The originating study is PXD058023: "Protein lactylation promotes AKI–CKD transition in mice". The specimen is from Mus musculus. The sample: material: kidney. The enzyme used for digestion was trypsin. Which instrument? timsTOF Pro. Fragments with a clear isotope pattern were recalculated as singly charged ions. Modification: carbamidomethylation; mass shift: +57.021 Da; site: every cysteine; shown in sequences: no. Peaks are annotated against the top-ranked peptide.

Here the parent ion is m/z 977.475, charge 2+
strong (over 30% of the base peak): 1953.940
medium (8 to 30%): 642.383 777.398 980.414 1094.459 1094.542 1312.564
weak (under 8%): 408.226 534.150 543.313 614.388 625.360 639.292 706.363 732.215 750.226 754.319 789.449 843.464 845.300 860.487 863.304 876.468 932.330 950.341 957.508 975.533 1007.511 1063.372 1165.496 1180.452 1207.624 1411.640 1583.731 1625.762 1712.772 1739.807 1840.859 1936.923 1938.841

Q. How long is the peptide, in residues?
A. 17 residues long.

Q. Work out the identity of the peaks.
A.
- 408.226: y4
- 639.292: y6
- 754.319: y7
- 980.414: y9
- 1094.459: y10
- 1165.496: y11
- 1312.564: y12
- 1411.640: y13
- 1625.762: y14
- 1739.807: y15
- 1840.859: y16
- 543.313: b4
- 642.383: b5
- 789.449: b6
- 860.487: b7
- 625.360: b5-NH3
- 843.464: b7-NH3
- 957.508: b8-NH3
- 614.388: a5
- 1953.940: precursor

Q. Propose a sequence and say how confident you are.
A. ITNK[+86.0368]VFANPEDCAGFGK
Chance of being right: 90%

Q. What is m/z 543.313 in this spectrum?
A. m/z 543.313 is labelled b4, which refers to the first 4 residues (ITNK), charge 1+.